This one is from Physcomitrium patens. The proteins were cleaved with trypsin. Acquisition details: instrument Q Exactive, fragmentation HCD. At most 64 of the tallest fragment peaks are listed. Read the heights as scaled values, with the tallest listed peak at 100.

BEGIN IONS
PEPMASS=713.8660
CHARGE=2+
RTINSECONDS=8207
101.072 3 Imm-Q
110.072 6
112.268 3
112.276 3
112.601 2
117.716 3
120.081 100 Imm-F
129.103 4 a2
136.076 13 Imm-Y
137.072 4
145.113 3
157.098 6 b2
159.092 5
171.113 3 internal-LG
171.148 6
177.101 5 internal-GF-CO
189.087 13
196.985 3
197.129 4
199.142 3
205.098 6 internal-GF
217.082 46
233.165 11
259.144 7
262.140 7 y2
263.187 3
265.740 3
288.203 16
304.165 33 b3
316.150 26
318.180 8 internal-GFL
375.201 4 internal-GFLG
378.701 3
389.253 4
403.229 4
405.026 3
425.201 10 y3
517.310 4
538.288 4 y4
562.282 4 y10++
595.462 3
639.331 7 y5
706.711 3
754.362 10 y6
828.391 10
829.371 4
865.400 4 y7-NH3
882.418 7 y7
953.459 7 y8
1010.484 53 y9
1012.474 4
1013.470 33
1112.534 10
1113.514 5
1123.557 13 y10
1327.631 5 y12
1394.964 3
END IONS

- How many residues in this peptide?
  13 residues long.

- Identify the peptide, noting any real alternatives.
  VGFLGAQDTLYDK, 0.99
Another precursor seems to contribute: SEVVGQFYDDLR (2+), giving 217.082 -> b2, 288.203 -> y2, 316.150 -> b3, 403.229 -> y3, 828.391 -> y6, 1013.470 -> y8, 1112.534 -> y9